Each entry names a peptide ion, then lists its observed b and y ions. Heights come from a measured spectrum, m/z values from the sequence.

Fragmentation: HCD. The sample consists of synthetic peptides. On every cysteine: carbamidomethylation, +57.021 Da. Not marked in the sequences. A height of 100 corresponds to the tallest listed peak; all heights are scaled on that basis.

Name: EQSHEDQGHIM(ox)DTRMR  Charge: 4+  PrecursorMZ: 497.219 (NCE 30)
* mz=175.119 ab=1 ann=y(1)
* mz=258.108 ab=2 ann=b(2)
* mz=282.158 ab=100 ann=y(4) 2+
* mz=306.159 ab=1 ann=y(2)
* mz=359.176 ab=1 ann=y(8) 3+
* mz=413.189 ab=2 ann=y(6) 2+
* mz=420.869 ab=2 ann=y(10) 3+
* mz=469.731 ab=6 ann=y(7) 2+
* mz=538.260 ab=1 ann=y(8) 2+
* mz=547.912 ab=6 ann=y(13) 3+
* mz=566.771 ab=5 ann=y(9) 2+
* mz=576.923 ab=11 ann=y(14) 3+
* mz=630.800 ab=1 ann=y(10) 2+
* mz=688.314 ab=1 ann=y(11) 2+
* mz=712.281 ab=5 ann=b(12) 2+
* mz=752.835 ab=4 ann=y(12) 2+

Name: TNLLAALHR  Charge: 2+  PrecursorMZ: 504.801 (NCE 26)
* mz=175.119 ab=24 ann=y(1)
* mz=216.098 ab=92 ann=b(2)
* mz=312.178 ab=14 ann=y(2)
* mz=329.182 ab=61 ann=b(3)
* mz=397.256 ab=25 ann=y(7) 2+
* mz=425.262 ab=16 ann=y(3)
* mz=442.266 ab=10 ann=b(4)
* mz=454.277 ab=11 ann=y(8) 2+
* mz=496.299 ab=51 ann=y(4)
* mz=567.336 ab=100 ann=y(5)
* mz=680.420 ab=86 ann=y(6)
* mz=793.504 ab=39 ann=y(7)

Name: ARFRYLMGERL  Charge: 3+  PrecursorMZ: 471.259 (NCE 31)
* mz=132.102 ab=55 ann=y(1)
* mz=228.146 ab=10 ann=b(2)
* mz=266.161 ab=48 ann=b(4) 2+
* mz=288.203 ab=17 ann=y(2)
* mz=469.755 ab=14 ann=b(7) 2+
* mz=474.267 ab=89 ann=y(4)
* mz=498.266 ab=24 ann=b(8) 2+
* mz=562.787 ab=48 ann=b(9) 2+
* mz=592.816 ab=60 ann=y(9) 2+
* mz=605.308 ab=100 ann=y(5)
* mz=718.392 ab=26 ann=y(6)
* mz=881.455 ab=27 ann=y(7)